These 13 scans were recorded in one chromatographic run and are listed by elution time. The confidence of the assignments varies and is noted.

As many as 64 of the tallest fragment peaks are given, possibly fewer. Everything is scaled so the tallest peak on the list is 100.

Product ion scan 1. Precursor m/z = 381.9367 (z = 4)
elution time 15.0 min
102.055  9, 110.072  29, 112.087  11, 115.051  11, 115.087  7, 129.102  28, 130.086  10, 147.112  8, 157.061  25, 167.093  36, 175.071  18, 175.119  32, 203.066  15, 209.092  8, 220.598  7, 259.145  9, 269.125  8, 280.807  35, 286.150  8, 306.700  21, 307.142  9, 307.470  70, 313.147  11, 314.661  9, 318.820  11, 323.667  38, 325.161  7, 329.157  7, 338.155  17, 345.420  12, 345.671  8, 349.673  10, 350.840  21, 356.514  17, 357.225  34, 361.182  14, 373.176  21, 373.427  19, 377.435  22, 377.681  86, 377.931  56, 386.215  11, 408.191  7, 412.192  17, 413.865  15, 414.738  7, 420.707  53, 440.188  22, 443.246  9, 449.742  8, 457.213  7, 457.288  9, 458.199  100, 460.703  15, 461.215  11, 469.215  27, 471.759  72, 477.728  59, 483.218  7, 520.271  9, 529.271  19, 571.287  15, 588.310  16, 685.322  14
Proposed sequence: ERGDINH[+57.0215]ERGER (likely, 75%)
Annotated peaks: {"a1+": 102.055, "imm(H)": 110.072, "imm(R-NH3)": 112.087, "y1+": 175.119, "b4-H2O++": 220.598, "y4++": 259.145, "b2-NH3+": 269.125, "y6+++": 280.807, "b2+": 286.150, "y5-H2O++": 314.661, "y7+++": 318.820, "y5++": 323.667, "b3-H2O+": 325.161, "internal-RGD": 329.157, "y11++++": 349.673, "y8+++": 356.514, "y3+": 361.182, "precursor-H2O++++": 377.435, "precursor-NH3++++": 377.681, "precursor-NH3++++ isotope": 377.931, "y6-NH3++": 412.192, "y10+++": 413.865, "y6++": 420.707, "b4-H2O+": 440.188, "b4+": 458.199, "y7-NH3++": 469.215, "y7++": 477.728, "b5+": 571.287, "b6+": 685.322}

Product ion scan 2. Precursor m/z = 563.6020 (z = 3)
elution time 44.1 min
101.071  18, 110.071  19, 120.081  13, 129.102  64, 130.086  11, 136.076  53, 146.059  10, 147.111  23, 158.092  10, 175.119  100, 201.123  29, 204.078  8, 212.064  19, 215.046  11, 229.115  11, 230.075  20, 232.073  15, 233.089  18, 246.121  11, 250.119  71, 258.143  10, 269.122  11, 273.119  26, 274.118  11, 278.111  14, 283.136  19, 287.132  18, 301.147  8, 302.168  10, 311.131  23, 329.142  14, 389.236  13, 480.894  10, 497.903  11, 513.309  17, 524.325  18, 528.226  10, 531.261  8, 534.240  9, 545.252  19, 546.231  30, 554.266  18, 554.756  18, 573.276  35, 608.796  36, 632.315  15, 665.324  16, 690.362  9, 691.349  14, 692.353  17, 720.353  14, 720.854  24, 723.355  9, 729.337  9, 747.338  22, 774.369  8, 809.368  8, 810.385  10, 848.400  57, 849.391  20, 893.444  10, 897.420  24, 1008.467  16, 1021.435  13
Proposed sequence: AC[+57.0215]QIAHDH[+15.9949]TDHVIR (likely, 70%)
Annotated peaks: {"imm(Q)": 101.071, "imm(H)": 110.071, "y1-NH3+": 158.092, "y1+": 175.119, "a2+": 204.078, "b2+": 232.073, "y4+": 524.325, "y9++": 573.276, "y10++": 608.796, "y11++": 665.324, "y12-H2O++": 720.353, "y12-NH3++": 720.854, "y13++": 809.368, "y7+": 893.444, "y8+": 1008.467}

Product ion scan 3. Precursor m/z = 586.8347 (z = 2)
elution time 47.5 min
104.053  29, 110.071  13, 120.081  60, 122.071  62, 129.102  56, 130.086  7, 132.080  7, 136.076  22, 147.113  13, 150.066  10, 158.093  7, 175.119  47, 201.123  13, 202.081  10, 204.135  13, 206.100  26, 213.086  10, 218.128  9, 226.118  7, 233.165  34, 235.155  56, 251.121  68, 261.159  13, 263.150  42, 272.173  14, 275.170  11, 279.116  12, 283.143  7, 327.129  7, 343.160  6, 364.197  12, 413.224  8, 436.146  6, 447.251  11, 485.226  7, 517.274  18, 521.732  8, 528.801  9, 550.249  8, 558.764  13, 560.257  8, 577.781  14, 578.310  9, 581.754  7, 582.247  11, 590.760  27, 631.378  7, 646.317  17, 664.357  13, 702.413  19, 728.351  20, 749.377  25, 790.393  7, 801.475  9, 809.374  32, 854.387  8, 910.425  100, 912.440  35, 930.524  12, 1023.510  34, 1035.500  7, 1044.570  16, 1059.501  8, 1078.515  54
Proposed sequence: KNEVAALTAAGK (very likely, 90%)
Calculated mass: 1171.6561 Da | Explained intensity: 15% | Backbone bonds with an ion: 9 of 11
Annotated peaks: {"y1-H2O+": 129.102, "y1-NH3+": 130.086, "y1+": 147.113, "y2+": 204.135, "b2-NH3+": 226.118, "y3+": 275.170, "y5+": 447.251, "precursor-NH3++": 578.310, "y7+": 631.378, "y8+": 702.413, "y9+": 801.475, "y10+": 930.524, "y11+": 1044.570}

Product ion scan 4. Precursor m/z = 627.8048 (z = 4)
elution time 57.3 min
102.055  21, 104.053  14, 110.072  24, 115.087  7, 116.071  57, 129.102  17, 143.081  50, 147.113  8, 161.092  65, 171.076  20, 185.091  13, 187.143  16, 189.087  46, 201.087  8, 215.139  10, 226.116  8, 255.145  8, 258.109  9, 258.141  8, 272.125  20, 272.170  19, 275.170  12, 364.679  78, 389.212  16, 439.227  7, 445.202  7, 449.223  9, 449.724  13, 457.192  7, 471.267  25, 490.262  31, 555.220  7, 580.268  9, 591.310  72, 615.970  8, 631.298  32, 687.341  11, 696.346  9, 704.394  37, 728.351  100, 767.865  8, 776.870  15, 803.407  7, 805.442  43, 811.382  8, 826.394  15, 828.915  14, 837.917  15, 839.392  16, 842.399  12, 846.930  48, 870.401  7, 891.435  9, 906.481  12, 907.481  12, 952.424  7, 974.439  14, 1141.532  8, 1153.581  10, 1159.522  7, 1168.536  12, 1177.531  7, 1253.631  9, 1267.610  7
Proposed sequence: EAALNDKKPGPGMN[+0.9840]GAVEPC[+57.0215]AQPR (likely, 70%); or EAALN[+0.9840]DKKPGPGMNGAVEPC[+57.0215]AQPR (long shot, 15%)
Annotated peaks, taking the likeliest candidate: {"a1+": 102.055, "imm(M)": 104.053, "b2+": 201.087, "y2-NH3+": 255.145, "b3+": 272.125, "y2+": 272.170, "y6++": 364.679, "y4+": 471.267, "internal-PGPGMN[+0.9840]": 555.220, "y5+": 631.298, "y6+": 728.351, "b16-H2O++": 767.865, "b16++": 776.870}

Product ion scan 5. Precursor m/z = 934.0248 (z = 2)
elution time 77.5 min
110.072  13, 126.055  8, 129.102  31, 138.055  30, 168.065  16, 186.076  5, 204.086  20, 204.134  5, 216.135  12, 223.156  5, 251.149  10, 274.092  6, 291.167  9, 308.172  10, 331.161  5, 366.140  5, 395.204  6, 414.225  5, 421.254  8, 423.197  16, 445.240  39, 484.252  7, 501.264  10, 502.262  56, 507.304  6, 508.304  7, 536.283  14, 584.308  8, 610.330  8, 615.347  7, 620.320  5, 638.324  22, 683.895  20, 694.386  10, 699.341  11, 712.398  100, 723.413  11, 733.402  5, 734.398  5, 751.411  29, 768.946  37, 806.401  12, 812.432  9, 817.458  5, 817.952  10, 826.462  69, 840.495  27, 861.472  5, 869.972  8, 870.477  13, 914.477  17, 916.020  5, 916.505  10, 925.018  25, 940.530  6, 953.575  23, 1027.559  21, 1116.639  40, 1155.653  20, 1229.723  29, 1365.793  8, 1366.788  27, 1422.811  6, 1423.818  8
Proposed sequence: SKN[+0.9840]GIHLYLKPLGPGSGK (near certain, 99%)
Calculated mass: 1866.0363 Da | Explained intensity: 79% | Backbone bonds with an ion: 13 of 17
Annotated peaks: {"imm(H)": 110.072, "y1-H2O+": 129.102, "y2+": 204.134, "b2+": 216.135, "internal-IH-CO": 223.156, "internal-IH": 251.149, "y3+": 291.167, "internal-GIH": 308.172, "b3+": 331.161, "internal-GIHL": 421.254, "internal-N[+0.9840]GIH": 423.197, "y5+": 445.240, "y6-H2O+": 484.252, "b5+": 501.264, "y6+": 502.262, "a6+": 610.330, "y7+": 615.347, "b6-H2O+": 620.320, "b6+": 638.324, "y13++": 683.895, "y8-H2O+": 694.386, "y8+": 712.398, "a7+": 723.413, "b7-H2O+": 733.402, "b7+": 751.411, "y15++": 768.946, "y16-H2O++": 817.458, "y16-NH3++": 817.952, "y16++": 826.462, "y9+": 840.495, "b8+": 914.477, "precursor-H2O++": 925.018, "y10+": 953.575, "b9+": 1027.559, "y11+": 1116.639, "b10+": 1155.653, "y12+": 1229.723, "b12+": 1365.793, "y13+": 1366.788, "b13+": 1422.811, "b13+ isotope": 1423.818}

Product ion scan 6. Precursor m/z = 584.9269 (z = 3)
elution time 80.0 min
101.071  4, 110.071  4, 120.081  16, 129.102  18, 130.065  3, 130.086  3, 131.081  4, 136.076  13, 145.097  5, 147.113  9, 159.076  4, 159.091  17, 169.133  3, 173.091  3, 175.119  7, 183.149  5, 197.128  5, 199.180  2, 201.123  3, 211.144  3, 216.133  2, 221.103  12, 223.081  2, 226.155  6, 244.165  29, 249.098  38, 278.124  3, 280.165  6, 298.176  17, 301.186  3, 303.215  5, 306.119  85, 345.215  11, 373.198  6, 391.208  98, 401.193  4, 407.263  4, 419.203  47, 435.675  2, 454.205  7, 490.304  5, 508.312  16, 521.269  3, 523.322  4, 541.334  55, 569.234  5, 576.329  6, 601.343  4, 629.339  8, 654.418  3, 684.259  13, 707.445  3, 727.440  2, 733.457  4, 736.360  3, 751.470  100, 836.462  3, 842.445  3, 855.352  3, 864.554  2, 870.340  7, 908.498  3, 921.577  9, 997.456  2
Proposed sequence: SKFSASQFWDDC[+47.9847]RK (toss-up, 40%)
Annotated peaks: {"imm(Q)": 101.071, "imm(F)": 120.081, "y1-H2O+": 129.102, "y1-NH3+": 130.086, "y1+": 147.113, "imm(W)": 159.091, "b2+": 216.133, "y2+": 303.215, "y6++": 435.675, "y3+": 454.205, "b5+": 521.269, "y4+": 569.234, "y5+": 684.259, "b7+": 736.360, "y6+": 870.340}

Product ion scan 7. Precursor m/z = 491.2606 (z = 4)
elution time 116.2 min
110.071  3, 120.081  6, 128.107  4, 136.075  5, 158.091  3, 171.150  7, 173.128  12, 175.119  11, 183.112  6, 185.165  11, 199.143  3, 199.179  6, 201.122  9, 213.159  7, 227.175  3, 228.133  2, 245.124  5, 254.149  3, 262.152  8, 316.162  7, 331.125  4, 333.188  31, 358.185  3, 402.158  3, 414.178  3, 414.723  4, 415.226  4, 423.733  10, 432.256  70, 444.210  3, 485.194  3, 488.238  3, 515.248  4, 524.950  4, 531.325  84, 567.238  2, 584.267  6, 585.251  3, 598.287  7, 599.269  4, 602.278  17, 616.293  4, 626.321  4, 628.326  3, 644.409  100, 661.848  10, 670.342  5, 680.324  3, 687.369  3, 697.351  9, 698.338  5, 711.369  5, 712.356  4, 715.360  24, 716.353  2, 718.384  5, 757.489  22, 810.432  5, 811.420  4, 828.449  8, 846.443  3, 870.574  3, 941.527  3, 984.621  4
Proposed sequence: LFQ[+0.9840]HIAEYLPSYARPR (toss-up, 60%)
Annotated peaks: {"imm(H)": 110.071, "imm(F)": 120.081, "imm(Y)": 136.075, "y1-NH3+": 158.091, "y1+": 175.119, "y7-H2O++": 414.723, "y7-NH3++": 415.226, "y7++": 423.733, "y13+++": 524.950, "y10++": 626.321, "y11++": 661.848, "b6+": 711.369, "y12++": 718.384, "y7-H2O+": 828.449, "y7+": 846.443, "y8-H2O+": 941.527}

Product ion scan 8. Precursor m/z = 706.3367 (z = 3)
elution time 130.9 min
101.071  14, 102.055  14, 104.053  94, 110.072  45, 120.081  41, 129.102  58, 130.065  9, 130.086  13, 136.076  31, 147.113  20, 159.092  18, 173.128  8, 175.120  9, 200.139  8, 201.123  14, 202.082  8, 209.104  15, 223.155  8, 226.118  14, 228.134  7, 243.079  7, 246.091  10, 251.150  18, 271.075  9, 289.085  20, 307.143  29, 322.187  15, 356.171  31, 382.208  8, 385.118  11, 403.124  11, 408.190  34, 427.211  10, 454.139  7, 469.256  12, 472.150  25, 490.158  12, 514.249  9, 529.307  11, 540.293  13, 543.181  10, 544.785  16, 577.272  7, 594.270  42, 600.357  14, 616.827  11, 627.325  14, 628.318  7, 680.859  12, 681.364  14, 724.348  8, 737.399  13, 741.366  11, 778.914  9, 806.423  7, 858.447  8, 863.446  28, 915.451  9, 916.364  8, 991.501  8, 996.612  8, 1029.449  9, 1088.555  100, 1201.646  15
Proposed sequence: [+27.9949]-EMNSAFAHLPQGVLWTC[+57.0215]K (very likely, 85%)
Calculated mass: 2115.9870 Da | Explained intensity: 76% | Backbone bonds with an ion: 13 of 17
Annotated peaks: {"imm(Q)": 101.071, "imm(E)": 102.055, "imm(M)": 104.053, "imm(H)": 110.072, "imm(F)": 120.081, "y1-H2O+": 129.102, "y1-NH3+": 130.086, "y1+": 147.113, "imm(W)": 159.092, "internal-NS": 202.082, "internal-AH": 209.104, "internal-HL-CO": 223.155, "internal-PQ": 226.118, "internal-MN": 246.091, "internal-HL": 251.150, "b2-H2O+": 271.075, "b2+": 289.085, "y2+": 307.143, "internal-AHL": 322.187, "internal-FAH": 356.171, "internal-PQGV": 382.208, "b3-H2O+": 385.118, "b3+": 403.124, "y3+": 408.190, "internal-AFAH": 427.211, "internal-FAHL": 469.256, "b4-H2O+": 472.150, "b4+": 490.158, "b5-H2O+": 543.181, "y9++": 544.785, "y4+": 594.270, "y13++": 778.914, "y6+": 806.423, "y7+": 863.446, "b8+": 916.364, "y8+": 991.501, "b9+": 1029.449, "y9+": 1088.555, "y10+": 1201.646}

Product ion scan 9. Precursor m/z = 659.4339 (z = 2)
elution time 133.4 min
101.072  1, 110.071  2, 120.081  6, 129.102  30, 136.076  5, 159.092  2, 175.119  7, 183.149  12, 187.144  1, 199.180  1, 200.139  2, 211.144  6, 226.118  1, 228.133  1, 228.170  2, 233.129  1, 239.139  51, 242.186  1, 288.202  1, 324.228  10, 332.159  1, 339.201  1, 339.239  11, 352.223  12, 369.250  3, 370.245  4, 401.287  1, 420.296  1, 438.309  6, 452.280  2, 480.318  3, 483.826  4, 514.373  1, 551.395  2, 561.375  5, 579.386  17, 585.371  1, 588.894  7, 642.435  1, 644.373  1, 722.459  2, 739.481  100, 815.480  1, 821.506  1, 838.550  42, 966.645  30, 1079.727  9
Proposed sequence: [+27.9949]-IPIKVPQLILR (very likely, 85%)
Calculated mass: 1316.8544 Da | Explained intensity: 82% | Backbone bonds with an ion: 10 of 10
Annotated peaks: {"imm(Q)": 101.072, "y1+": 175.119, "a2+": 211.144, "internal-PQ": 226.118, "internal-KV": 228.170, "b2+": 239.139, "internal-IK": 242.186, "y2+": 288.202, "a3+": 324.228, "internal-PQL": 339.201, "internal-PIK": 339.239, "b3+": 352.223, "y6++": 370.245, "y3+": 401.287, "internal-PIKV": 438.309, "b4+": 480.318, "y8++": 483.826, "y4+": 514.373, "a5+": 551.395, "b5-H2O+": 561.375, "b5+": 579.386, "y10++": 588.894, "y5+": 642.435, "y6-NH3+": 722.459, "y6+": 739.481, "y7+": 838.550, "y8+": 966.645, "y9+": 1079.727}

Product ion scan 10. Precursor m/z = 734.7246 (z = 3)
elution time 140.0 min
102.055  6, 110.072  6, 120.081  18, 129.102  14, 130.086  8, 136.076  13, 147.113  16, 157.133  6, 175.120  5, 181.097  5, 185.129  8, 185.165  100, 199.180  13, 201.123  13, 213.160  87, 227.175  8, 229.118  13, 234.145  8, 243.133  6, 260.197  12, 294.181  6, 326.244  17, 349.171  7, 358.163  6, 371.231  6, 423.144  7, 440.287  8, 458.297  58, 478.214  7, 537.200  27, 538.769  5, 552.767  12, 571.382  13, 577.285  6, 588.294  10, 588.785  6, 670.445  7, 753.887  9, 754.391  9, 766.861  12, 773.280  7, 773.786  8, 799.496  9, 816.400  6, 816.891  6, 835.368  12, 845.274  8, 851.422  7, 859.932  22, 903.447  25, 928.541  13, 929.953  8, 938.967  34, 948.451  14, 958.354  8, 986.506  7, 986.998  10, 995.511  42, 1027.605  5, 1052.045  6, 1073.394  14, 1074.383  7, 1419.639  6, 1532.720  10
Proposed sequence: VLLASPDLQEAVEEVLPTLK plus a calcium ion in place of two protons (+37.947 Da), site not determined (very likely, 90%)
Annotated peaks: {"imm(E)": 102.055, "y1-H2O+": 129.102, "y1-NH3+": 130.086, "y1+": 147.113, "internal-LA-CO": 157.133, "internal-LA": 185.129, "a2+": 185.165, "internal-LL-CO": 199.180, "internal-VE-CO": 201.123, "b2+": 213.160, "internal-LL": 227.175, "internal-VE": 229.118, "y2+": 260.197, "b3+": 326.244, "internal-VEE": 358.163, "y4-H2O+": 440.287, "y4+": 458.297, "y5+": 571.382, "y6+": 670.445, "y7+": 799.496, "y15-NH3++": 851.422, "y15++": 859.932, "y16++": 903.447, "y8+": 928.541, "y17-H2O++": 929.953, "y17++": 938.967, "y18-H2O++": 986.506, "y18-NH3++": 986.998, "y18++": 995.511, "y9+": 1027.605, "y19++": 1052.045, "b14+": 1532.720}

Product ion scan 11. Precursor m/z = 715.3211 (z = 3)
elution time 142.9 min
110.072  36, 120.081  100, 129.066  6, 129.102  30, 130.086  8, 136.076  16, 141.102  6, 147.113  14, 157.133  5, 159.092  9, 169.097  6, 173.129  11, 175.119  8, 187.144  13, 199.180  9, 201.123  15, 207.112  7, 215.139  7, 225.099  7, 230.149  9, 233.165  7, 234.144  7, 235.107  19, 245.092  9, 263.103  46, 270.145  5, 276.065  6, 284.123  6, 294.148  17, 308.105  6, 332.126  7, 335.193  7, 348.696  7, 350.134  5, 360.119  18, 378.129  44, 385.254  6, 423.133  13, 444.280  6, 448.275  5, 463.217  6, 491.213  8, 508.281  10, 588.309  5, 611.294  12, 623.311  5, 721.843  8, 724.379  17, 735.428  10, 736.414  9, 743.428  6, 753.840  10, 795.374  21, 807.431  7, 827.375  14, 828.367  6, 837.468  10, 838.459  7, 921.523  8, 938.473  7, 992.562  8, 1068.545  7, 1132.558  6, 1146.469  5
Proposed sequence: [+27.9949]-SFDIFC[+57.0215]DVGHMALDTLM[+15.9949]K (very likely, 85%)
Calculated mass: 2142.9424 Da | Explained intensity: 67% | Backbone bonds with an ion: 11 of 17
Annotated peaks: {"imm(H)": 110.072, "imm(F)": 120.081, "y1-H2O+": 129.102, "y1-NH3+": 130.086, "y1+": 147.113, "internal-TL-CO": 187.144, "internal-TL": 215.139, "y2-CH4SO+": 230.149, "a2+": 235.107, "b2-H2O+": 245.092, "b2+": 263.103, "internal-C[+57.0215]D": 276.065, "y2+": 294.148, "internal-FC[+57.0215]": 308.105, "a3+": 350.134, "b3-H2O+": 360.119, "b3+": 378.129, "internal-FC[+57.0215]D": 423.133, "y4-CH4SO+": 444.280, "a4+": 463.217, "b4+": 491.213, "y4+": 508.281, "y5+": 623.311, "y13-CH4SO++": 721.843, "y7-CH4SO+": 743.428, "y13++": 753.840, "y14-CH4SO++": 795.374, "y7+": 807.431, "y14++": 827.375, "y8+": 938.473, "y10-CH4SO+": 1068.545, "y10+": 1132.558}

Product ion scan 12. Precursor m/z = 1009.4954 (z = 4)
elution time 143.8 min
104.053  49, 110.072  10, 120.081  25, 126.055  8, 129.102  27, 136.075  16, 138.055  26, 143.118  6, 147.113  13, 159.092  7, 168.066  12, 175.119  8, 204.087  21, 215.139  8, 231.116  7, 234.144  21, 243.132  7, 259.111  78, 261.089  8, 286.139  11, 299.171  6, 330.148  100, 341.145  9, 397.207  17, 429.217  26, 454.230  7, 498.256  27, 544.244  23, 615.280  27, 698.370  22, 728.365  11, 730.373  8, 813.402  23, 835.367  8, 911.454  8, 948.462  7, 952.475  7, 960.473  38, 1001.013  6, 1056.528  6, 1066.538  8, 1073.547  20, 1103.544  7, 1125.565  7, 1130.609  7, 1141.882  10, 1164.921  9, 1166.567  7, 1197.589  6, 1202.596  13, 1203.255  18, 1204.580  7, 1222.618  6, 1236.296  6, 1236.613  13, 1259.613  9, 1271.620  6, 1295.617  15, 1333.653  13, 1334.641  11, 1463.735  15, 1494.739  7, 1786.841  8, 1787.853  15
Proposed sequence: [+27.9949]-VMAVDALASSHPLSSPADEIKTPDQIMELFDSITYSK (very likely, 90%)
Calculated mass: 4033.9541 Da | Explained intensity: 71% | Backbone bonds with an ion: 19 of 36
Annotated peaks: {"imm(M)": 104.053, "imm(H)": 110.072, "imm(F)": 120.081, "y1-H2O+": 129.102, "imm(Y)": 136.075, "y1+": 147.113, "internal-IT": 215.139, "a2+": 231.116, "y2+": 234.144, "internal-EI": 243.132, "b2+": 259.111, "internal-ME": 261.089, "internal-AVD": 286.139, "b3+": 330.148, "internal-PDQ": 341.145, "y3+": 397.207, "b4+": 429.217, "internal-PDQI": 454.230, "y4+": 498.256, "b5+": 544.244, "b6+": 615.280, "y6+": 698.370, "b7+": 728.365, "y7+": 813.402, "y8+": 960.473, "y9-NH3+": 1056.528, "y9+": 1073.547, "y10+": 1202.596, "y21++": 1222.618, "y35+++": 1259.613, "y11+": 1333.653, "b15+": 1494.739, "y15+": 1786.841, "y15+ isotope": 1787.853}

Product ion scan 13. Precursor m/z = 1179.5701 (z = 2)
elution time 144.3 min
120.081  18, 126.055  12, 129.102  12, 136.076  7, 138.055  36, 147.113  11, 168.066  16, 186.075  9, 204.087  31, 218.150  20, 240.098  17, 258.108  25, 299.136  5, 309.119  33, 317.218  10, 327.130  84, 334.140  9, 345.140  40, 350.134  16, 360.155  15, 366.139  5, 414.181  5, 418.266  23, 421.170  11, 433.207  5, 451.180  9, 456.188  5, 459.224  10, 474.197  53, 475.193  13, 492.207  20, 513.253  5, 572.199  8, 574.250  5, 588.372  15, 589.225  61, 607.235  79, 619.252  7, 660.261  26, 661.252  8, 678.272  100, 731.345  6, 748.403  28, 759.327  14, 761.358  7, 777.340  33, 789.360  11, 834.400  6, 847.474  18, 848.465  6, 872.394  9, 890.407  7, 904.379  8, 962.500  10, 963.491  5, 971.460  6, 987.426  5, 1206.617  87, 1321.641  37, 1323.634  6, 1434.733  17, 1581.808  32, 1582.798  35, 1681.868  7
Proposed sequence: [+27.9949]-QTSFDAVFLDPFDVC[+57.0215]GLTVAK (very likely, 90%)
Calculated mass: 2357.1249 Da | Explained intensity: 78% | Backbone bonds with an ion: 17 of 20
Annotated peaks: {"imm(F)": 120.081, "y1-H2O+": 129.102, "y1+": 147.113, "y2+": 218.150, "b2-H2O+": 240.098, "b2+": 258.108, "y3+": 317.218, "b3-H2O+": 327.130, "internal-FDA": 334.140, "b3+": 345.140, "internal-SFD": 350.134, "internal-DPF": 360.155, "y4+": 418.266, "internal-SFDA": 421.170, "internal-FDAV": 433.207, "internal-TSFD": 451.180, "internal-PFDV": 459.224, "b4-H2O+": 474.197, "b4+": 492.207, "y6+": 588.372, "b5-H2O+": 589.225, "b5+": 607.235, "internal-PFDVC[+57.0215]": 619.252, "b6-H2O+": 660.261, "b6-NH3+": 661.252, "b6+": 678.272, "y7+": 748.403, "b7-H2O+": 759.327, "b7+": 777.340, "y8+": 847.474, "y9+": 962.500, "y11+": 1206.617, "y12+": 1321.641, "y13+": 1434.733, "y14+": 1581.808, "y14+ isotope": 1582.798}

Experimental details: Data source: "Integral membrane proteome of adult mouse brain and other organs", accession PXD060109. Sampled organism(s): Mus musculus. Experimental condition: genotype: wild type; material: kidney; extract: integral membrane fraction (carbonate-extracted); time: adult. Proteins were cut into peptides with trypsin.